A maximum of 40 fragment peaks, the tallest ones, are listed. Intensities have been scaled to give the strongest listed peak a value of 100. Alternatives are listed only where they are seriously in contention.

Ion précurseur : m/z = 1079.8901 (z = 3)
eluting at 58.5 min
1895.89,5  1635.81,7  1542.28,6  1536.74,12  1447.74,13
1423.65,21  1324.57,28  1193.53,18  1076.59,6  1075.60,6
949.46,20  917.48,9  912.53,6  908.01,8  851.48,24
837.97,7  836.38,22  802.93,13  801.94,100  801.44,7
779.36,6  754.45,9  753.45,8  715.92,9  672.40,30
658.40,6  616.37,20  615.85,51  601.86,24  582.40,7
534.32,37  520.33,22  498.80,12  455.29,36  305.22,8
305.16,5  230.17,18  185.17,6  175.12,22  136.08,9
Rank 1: [+304.2071]-K[+304.2071]GDSAYLSGDVLVMDELGYMYFR
Probability: 99%
PTMs: a TMTpro tag on the N-terminus and a TMTpro tag on K1; Chemical formula: C134[13C]14H227N29[15N]4O43S2; Calculated mass: 3236.6383 Da; Precursor error: +3.1 ppm; Cleavages seen: 15 of 22; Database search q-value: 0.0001; Protein match: Long-chain fatty acid transport protein 1 (Slc27a1, Q60714); Protein positions: 483-505; Taxon: Mus musculus; Order taken from the database: K1-D3, G9-D10, D15-E16, Y19-F22
Peak assignments:
| m/z | ion |
|---|---|
| 136.08 | imm. Y |
| 175.12 | y1 |
| 305.16 | y2-NH3 |
| 305.22 | intact tag |
| 455.29 | b3²⁺ |
| 498.80 | b4²⁺ |
| 534.32 | b5²⁺ |
| 615.85 | b6²⁺ |
| 672.40 | b7²⁺ |
| 715.92 | b8²⁺ |
| 779.36 | y5 |
| 801.94 | b10²⁺ |
| 836.38 | y6 |
| 851.48 | b11²⁺ |
| 908.01 | b12²⁺ |
| 949.46 | y7 |
| 1193.53 | y9 |
| 1324.57 | y10 |
| 1423.65 | y11 |
| 1536.74 | y12 |
| 1635.81 | y13 |

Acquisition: The biological source of the sample is Mus musculus. Sample conditions: material: medial prefrontal cortex. Digestion enzyme: trypsin. The experiment used Orbitrap Fusion Lumos as its mass spectrometer.